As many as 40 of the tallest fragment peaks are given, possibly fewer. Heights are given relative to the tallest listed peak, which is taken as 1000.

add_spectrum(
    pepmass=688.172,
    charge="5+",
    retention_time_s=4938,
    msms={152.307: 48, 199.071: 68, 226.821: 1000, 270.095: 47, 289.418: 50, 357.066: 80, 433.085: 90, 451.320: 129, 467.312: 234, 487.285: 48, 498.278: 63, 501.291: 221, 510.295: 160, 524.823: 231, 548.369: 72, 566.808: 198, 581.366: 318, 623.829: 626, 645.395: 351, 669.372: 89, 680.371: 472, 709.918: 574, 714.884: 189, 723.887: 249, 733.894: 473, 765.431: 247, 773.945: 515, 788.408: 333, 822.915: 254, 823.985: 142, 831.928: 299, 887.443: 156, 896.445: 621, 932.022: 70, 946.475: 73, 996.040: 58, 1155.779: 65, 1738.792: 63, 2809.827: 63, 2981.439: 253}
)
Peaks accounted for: y5++ (467.312) | y6++ (524.823) | y7++ (581.366) | y8++ (645.395) | y9++ (709.918) | y10++ (773.945) | y14++ (996.040) | b6++ (501.291) | b7++ (566.808) | b8++ (623.829) | b9++ (680.371) | b10++ (723.887) | b11++ (788.408) | b12++ (831.928) | b13++ (896.445) | y10-NH3++ (765.431) | b10-H2O++ (714.884) | b12-H2O++ (822.915) | b13-H2O++ (887.443)
Putative peptide: [TMTpro]-TNREPVMNLSESEVQEQLDNLVK[TMTpro]R (very strong, 99%)
Chemical formula: C133[13C]14H248N38[15N]4O49S
Share of listed intensity explained: 66%
Bonds covered: 14 of 23
Neutral mass: 3435.824 Da

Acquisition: For digestion, trypsin was used. The instrument in this experiment was Orbitrap Fusion Lumos.